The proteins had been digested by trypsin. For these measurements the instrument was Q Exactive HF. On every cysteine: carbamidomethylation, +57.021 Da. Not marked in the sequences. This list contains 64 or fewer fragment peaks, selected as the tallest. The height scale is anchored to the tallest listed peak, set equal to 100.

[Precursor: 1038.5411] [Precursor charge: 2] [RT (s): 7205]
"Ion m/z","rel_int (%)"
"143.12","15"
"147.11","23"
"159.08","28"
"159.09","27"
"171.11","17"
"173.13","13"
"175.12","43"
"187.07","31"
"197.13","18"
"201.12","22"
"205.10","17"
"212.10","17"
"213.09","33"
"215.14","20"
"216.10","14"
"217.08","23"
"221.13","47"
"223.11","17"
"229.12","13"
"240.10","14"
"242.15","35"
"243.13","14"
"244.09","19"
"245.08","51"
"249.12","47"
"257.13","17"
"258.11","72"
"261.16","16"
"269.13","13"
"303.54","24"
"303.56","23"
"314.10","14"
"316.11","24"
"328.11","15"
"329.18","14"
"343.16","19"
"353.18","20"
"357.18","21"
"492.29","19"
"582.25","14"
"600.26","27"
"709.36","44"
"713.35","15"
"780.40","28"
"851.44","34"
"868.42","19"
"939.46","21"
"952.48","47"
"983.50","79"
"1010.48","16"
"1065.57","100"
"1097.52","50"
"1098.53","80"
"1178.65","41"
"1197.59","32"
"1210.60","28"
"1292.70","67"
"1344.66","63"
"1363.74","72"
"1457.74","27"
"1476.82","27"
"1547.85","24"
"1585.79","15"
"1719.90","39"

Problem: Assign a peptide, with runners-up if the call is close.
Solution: N[Deamidated]AAVGDALANILTAAGYNVTR
Conf.: strong
Competing matches: none

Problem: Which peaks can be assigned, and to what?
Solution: int AV-28 at 143.12; a2 at 159.08; int AV at 171.11; int VT-28 at 173.13; y1 at 175.12; b2 at 187.07; int LT-18 at 197.13; int VT at 201.12; int LT at 215.14; b3-18 at 240.10; int AAV at 242.15; int GDA at 244.09; b3 at 258.11; a4 at 329.18; int AVGD at 343.16; b4 at 357.18; b7-18 at 582.25; b7 at 600.26; y6 at 709.36; b8 at 713.35; y7 at 780.40; y8 at 851.44; y9 at 952.48; y10 at 1065.57; y11 at 1178.65; y12 at 1292.70; y13 at 1363.74; y14 at 1476.82; y15 at 1547.85; y17 at 1719.90

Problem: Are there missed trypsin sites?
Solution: None were missed.

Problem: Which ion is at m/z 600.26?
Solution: m/z: 600.26 | Ion: b7 | Description: the first 7 residues (NAAVGDA), charge 1+